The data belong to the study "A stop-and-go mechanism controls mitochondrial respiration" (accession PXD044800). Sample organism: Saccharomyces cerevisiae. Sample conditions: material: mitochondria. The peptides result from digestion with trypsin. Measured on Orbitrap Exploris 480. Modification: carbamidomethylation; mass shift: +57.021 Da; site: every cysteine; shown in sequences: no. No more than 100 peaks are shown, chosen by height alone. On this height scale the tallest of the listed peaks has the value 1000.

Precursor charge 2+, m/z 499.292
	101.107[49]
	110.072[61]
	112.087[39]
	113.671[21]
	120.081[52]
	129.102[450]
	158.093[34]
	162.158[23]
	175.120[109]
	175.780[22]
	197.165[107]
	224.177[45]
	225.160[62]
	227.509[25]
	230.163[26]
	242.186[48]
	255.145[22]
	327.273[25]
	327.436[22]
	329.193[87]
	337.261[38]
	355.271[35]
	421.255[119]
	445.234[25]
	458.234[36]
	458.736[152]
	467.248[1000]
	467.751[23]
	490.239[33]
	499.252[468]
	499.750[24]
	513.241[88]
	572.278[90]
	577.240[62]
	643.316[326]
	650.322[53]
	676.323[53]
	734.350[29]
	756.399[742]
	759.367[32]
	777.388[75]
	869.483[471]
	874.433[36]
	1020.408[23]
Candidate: KLLANEGPR (0.99)
PTMs: none
Calculated monoisotopic mass: 996.5716 Da
Share of listed intensity explained: 42%
Bond coverage: 7 of 8
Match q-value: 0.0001
Source protein: Mitochondrial glycine transporter YMC1 (YMC1, P32331)
Position in protein: 68-76
Organism: Saccharomyces cerevisiae
Measured neutral mass: 996.569 Da
Order not fixed by the main ion series: G7-P8
Interpreted peaks: 101.107 a1, 112.087 R-NH3 immonium, 158.093 y1-NH3, 175.120 y1, 224.177 b2-H2O, 225.160 b2-NH3, 242.186 b2, 255.145 y2-NH3, 327.273 a3, 329.193 y3, 337.261 b3-H2O, 355.271 b3, 458.234 y4, 572.278 y5, 643.316 y6, 756.399 y7, 869.483 y8